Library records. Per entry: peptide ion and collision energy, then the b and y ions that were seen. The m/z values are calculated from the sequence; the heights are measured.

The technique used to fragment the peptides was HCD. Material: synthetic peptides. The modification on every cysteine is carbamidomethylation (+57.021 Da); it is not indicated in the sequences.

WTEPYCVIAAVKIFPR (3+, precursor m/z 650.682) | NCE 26
1273.745 | 0.014 = y11
901.562 | 0.081 = y8
882.479 | 0.260 = y15²⁺
831.955 | 0.442 = y14²⁺
830.525 | 0.053 = y7
767.434 | 1.000 = y13²⁺
759.488 | 0.019 = y6
718.908 | 0.107 = y12²⁺
660.419 | 0.049 = y5
637.376 | 0.133 = y11²⁺
557.361 | 0.051 = y10²⁺
532.324 | 0.046 = y4
507.827 | 0.057 = y9²⁺
451.285 | 0.013 = y8²⁺
419.240 | 0.038 = y3
417.177 | 0.021 = b3
415.766 | 0.018 = y7²⁺
288.134 | 0.132 = b2
272.172 | 0.015 = y2

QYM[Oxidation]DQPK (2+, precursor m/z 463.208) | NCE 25
797.350 | 0.188 = y6
682.250 | 0.036 = b5
634.286 | 0.595 = y5
554.192 | 0.143 = b4
487.251 | 0.715 = y4
399.179 | 0.064 = y6²⁺
372.224 | 0.253 = y3
317.647 | 0.351 = y5²⁺
292.129 | 0.061 = b2
244.166 | 1.000 = y2
147.113 | 0.238 = y1

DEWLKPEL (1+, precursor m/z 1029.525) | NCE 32
769.388 | 0.048 = b6
544.240 | 0.180 = b4
486.292 | 0.216 = y4
431.156 | 1.000 = b3
358.197 | 0.230 = y3
245.077 | 0.301 = b2

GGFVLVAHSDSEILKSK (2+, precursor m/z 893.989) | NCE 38
1313.706 | 0.109 = y12
1214.638 | 0.186 = y11
1199.569 | 0.119 = b12
1143.600 | 0.129 = y10
1006.542 | 0.109 = y9
475.324 | 0.111 = y4
474.271 | 0.383 = b5
362.240 | 0.160 = y3
361.187 | 0.716 = b4
262.119 | 1.000 = b3
234.145 | 0.357 = y2
147.113 | 0.156 = y1

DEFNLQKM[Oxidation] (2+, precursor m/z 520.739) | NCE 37
796.402 | 0.138 = y6
649.334 | 0.275 = y5
619.272 | 0.053 = b5
535.291 | 0.240 = y4
506.188 | 0.070 = b4
422.207 | 0.243 = y3
392.145 | 0.100 = b3
294.148 | 0.971 = y2
245.077 | 1.000 = b2
166.053 | 0.438 = y1

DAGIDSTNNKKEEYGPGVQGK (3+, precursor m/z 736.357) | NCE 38
1433.738 | 0.015 = y13
1319.695 | 0.043 = y12
1191.600 | 0.133 = y11
1063.505 | 0.107 = y10
1011.000 | 0.040 = y19²⁺
1002.469 | 0.038 = b19²⁺
982.490 | 0.022 = y18²⁺
934.463 | 0.087 = y9
925.948 | 0.168 = y17²⁺
868.434 | 0.104 = y16²⁺
824.918 | 0.053 = y15²⁺
805.420 | 0.180 = y8
774.394 | 0.050 = y14²⁺
717.373 | 0.031 = y13²⁺
642.357 | 0.361 = y7
596.304 | 0.031 = y11²⁺
585.336 | 0.334 = y6
488.283 | 0.073 = y5
472.204 | 0.031 = b5
431.261 | 0.091 = y4
357.177 | 0.089 = b4
332.193 | 0.384 = y3
293.171 | 0.047 = y6²⁺
244.093 | 1.000 = b3
204.134 | 0.305 = y2
187.071 | 0.738 = b2
147.113 | 0.122 = y1

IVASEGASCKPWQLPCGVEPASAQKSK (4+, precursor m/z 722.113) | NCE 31
1527.762 | 0.029 = b14
1471.757 | 0.034 = y14
1414.678 | 0.032 = b13
1358.673 | 0.432 = y13
1262.602 | 0.057 = b24²⁺
1261.620 | 0.079 = y12
1258.107 | 0.017 = y23²⁺
1193.586 | 0.062 = y22²⁺
1129.556 | 0.063 = y20²⁺
1101.590 | 0.137 = y11
1086.040 | 0.020 = y19²⁺
1006.025 | 0.028 = y18²⁺
945.500 | 0.219 = y9
941.978 | 0.151 = y17²⁺
924.786 | 0.015 = y26³⁺
921.437 | 0.015 = b17²⁺
893.451 | 0.034 = y16²⁺
891.763 | 0.099 = y25³⁺
875.393 | 0.014 = b9
868.084 | 0.032 = y24³⁺
839.074 | 0.027 = y23³⁺
816.457 | 0.918 = y8
800.412 | 0.017 = y15²⁺
796.060 | 0.059 = y22³⁺
777.052 | 0.016 = y21³⁺
764.385 | 0.041 = b14²⁺
753.373 | 0.022 = y20³⁺
736.382 | 0.178 = y14²⁺
724.363 | 0.011 = y19³⁺
719.405 | 0.095 = y7
715.362 | 0.013 = b8
707.843 | 0.061 = b13²⁺
679.840 | 1.000 = y13²⁺
648.367 | 0.166 = y6
643.814 | 0.011 = b12²⁺
631.314 | 0.067 = y12²⁺
628.330 | 0.083 = b7
628.321 | 0.083 = y17³⁺
561.336 | 0.059 = y5
551.299 | 0.036 = y11²⁺
500.271 | 0.047 = b5
490.298 | 0.043 = y4
473.254 | 0.053 = y9²⁺
453.563 | 0.020 = y13³⁺
408.732 | 0.456 = y8²⁺
371.229 | 0.051 = b4
362.240 | 0.063 = y3
324.687 | 0.014 = y6²⁺
284.197 | 0.222 = b3
234.145 | 0.080 = y2
213.160 | 0.934 = b2
147.113 | 0.036 = y1

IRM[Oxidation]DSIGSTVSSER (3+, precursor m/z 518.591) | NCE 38
977.472 | 0.030 = b9
935.479 | 0.007 = y9
876.424 | 0.026 = b8
822.395 | 0.257 = y8
789.392 | 0.118 = b7
765.374 | 0.093 = y7
732.371 | 0.115 = b6
678.342 | 0.169 = y6
619.287 | 0.416 = b5
577.294 | 0.402 = y5
532.255 | 0.154 = b4
478.226 | 1.000 = y4
417.228 | 0.017 = b3
395.200 | 0.008 = b7²⁺
391.194 | 0.148 = y3
310.147 | 0.109 = b5²⁺
304.162 | 0.036 = y2
270.192 | 0.026 = b2
266.631 | 0.023 = b4²⁺
175.119 | 0.227 = y1

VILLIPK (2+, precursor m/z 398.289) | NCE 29
696.502 | 0.058 = y6
583.418 | 0.292 = y5
470.334 | 0.062 = y4
439.328 | 0.008 = b4
357.250 | 0.114 = y3
326.244 | 0.036 = b3
244.166 | 1.000 = y2
213.160 | 0.183 = b2
147.113 | 0.058 = y1

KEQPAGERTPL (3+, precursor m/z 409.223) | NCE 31
743.405 | 0.093 = y7
672.367 | 1.000 = y6
615.346 | 0.079 = y5
486.303 | 0.089 = y4
483.256 | 0.110 = b4
386.203 | 0.898 = b3
229.155 | 0.202 = y2
132.102 | 0.078 = y1

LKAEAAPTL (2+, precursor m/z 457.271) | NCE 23
800.451 | 0.034 = y8
782.441 | 0.526 = b8
681.393 | 0.099 = b7
672.356 | 0.037 = y7
601.319 | 0.004 = y6
584.340 | 0.860 = b6
513.303 | 0.151 = b5
472.277 | 0.034 = y5
442.266 | 0.102 = b4
401.239 | 0.156 = y4
391.724 | 0.265 = b8²⁺
341.200 | 0.237 = b7²⁺
330.202 | 1.000 = y3
313.223 | 0.032 = b3
292.674 | 0.020 = b6²⁺
242.186 | 0.194 = b2
233.150 | 0.245 = y2
132.102 | 0.649 = y1

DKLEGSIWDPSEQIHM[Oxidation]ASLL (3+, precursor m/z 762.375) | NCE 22
1357.627 | 0.028 = b12
1356.646 | 0.013 = y12
1241.620 | 0.085 = y11
1144.567 | 0.034 = y10
1077.512 | 1.000 = b19²⁺
1057.535 | 0.042 = y9
1044.500 | 0.414 = b9
1020.970 | 0.804 = b18²⁺
977.454 | 0.264 = b17²⁺
941.936 | 0.038 = b16²⁺
929.473 | 0.125 = b8
928.492 | 0.068 = y8
900.435 | 0.016 = y16²⁺
868.418 | 0.029 = b15²⁺
800.433 | 0.079 = y7
799.888 | 0.059 = b14²⁺
771.867 | 0.059 = y13²⁺
743.393 | 0.213 = b7
687.349 | 0.128 = y6
679.317 | 0.090 = b12²⁺
678.827 | 0.067 = y12²⁺
630.309 | 0.044 = b6
621.313 | 0.431 = y11²⁺
614.796 | 0.045 = b11²⁺
571.280 | 0.029 = b10²⁺
543.277 | 0.009 = b5
529.271 | 0.012 = y9²⁺
522.753 | 0.121 = b9²⁺
486.256 | 0.081 = b4
465.240 | 0.040 = b8²⁺
464.750 | 0.015 = y8²⁺
357.213 | 0.024 = b3
332.218 | 0.058 = y3
245.186 | 0.367 = y2
244.129 | 0.033 = b2
132.102 | 0.587 = y1

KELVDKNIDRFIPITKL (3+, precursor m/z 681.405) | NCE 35
1471.827 | 0.079 = b12
1055.573 | 0.069 = b9
893.035 | 0.231 = y15²⁺
892.009 | 0.207 = b15²⁺
841.485 | 0.313 = b14²⁺
836.493 | 0.160 = y14²⁺
786.959 | 0.107 = y13²⁺
784.943 | 0.591 = b13²⁺
736.417 | 1.000 = b12²⁺
729.446 | 0.158 = y12²⁺
713.419 | 0.135 = b6
679.875 | 0.293 = b11²⁺
606.341 | 0.139 = b10²⁺
585.324 | 0.173 = b5
571.381 | 0.301 = y5
470.297 | 0.181 = b4
371.229 | 0.306 = b3
361.245 | 0.380 = y3
260.197 | 0.899 = y2
258.145 | 0.210 = b2
132.102 | 0.321 = y1

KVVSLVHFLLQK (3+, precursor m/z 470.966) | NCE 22
1136.719 | 0.016 = b10
1084.651 | 0.029 = y9
1023.635 | 0.009 = b9
997.619 | 0.005 = y8
910.551 | 0.011 = b8
884.535 | 0.025 = y7
785.467 | 0.106 = y6
763.482 | 0.017 = b7
648.408 | 0.262 = y5
641.898 | 0.936 = y11²⁺
632.892 | 0.160 = b11²⁺
626.424 | 0.158 = b6
592.364 | 1.000 = y10²⁺
568.863 | 0.154 = b10²⁺
542.829 | 0.225 = y9²⁺
527.355 | 0.097 = b5
512.321 | 0.122 = b9²⁺
501.340 | 0.117 = y4
499.313 | 0.036 = y8²⁺
455.779 | 0.135 = b8²⁺
442.771 | 0.069 = y7²⁺
414.271 | 0.006 = b4
393.237 | 0.369 = y6²⁺
388.255 | 0.062 = y3
382.245 | 0.341 = b7²⁺
327.239 | 0.023 = b3
324.708 | 0.010 = y5²⁺
313.715 | 0.004 = b6²⁺
275.171 | 0.036 = y2
228.171 | 0.070 = b2
147.113 | 0.154 = y1